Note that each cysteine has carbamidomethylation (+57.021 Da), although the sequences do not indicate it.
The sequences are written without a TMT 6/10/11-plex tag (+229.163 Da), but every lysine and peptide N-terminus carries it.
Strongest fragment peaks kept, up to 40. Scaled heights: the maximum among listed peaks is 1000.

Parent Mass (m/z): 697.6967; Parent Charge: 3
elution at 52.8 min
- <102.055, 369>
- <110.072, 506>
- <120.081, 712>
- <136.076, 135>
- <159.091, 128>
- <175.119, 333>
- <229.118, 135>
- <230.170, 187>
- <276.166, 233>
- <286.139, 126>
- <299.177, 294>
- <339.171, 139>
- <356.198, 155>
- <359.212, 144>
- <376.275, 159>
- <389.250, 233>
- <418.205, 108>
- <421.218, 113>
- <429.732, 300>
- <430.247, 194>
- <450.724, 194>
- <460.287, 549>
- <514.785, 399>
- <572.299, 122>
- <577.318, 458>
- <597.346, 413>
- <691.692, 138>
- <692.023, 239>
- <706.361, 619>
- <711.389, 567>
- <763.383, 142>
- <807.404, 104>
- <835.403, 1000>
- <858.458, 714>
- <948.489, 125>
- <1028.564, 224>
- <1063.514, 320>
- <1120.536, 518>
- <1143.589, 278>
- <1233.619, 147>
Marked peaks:
m/z 835.403: b5
m/z 858.458: y7
m/z 120.081: imm(F)
m/z 706.361: b4
m/z 711.389: y6
m/z 460.287: y4
m/z 1120.536: b8
m/z 110.072: imm(H)
m/z 577.318: b3
m/z 597.346: y5
m/z 514.785: y9^2
m/z 102.055: imm(E)
m/z 175.119: y1
m/z 1063.514: b7
m/z 429.732: y7^2
m/z 299.177: y5^2
m/z 1143.589: y10
m/z 692.023: parent-17^3
m/z 276.166: y2
m/z 389.250: y3
m/z 1028.564: y9
m/z 430.247: b2
m/z 230.170: whole tag
m/z 356.198: y6^2
m/z 1233.619: b9
m/z 359.212: b1
m/z 691.692: parent-18^3
m/z 229.118: int LD
m/z 286.139: int LDG
m/z 948.489: b6
m/z 572.299: y10^2
m/z 421.218: y7-17^2
m/z 807.404: a5
Proposed peptides: {"EAFEELDGLFNHAITR": 0.99}
Mods: only the fixed ones
Precursor error: +2.3 ppm
Matched intensity: 92%
Cleavages seen: 15 of 15
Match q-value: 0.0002
Order not fixed by the main ion series: none

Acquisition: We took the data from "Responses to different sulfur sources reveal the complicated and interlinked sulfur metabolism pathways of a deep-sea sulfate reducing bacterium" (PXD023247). The material is from Oceanidesulfovibrio marinus. The peptides result from digestion with trypsin. Tandem mass spectra were obtained on Q Exactive Plus by means of HCD fragmentation.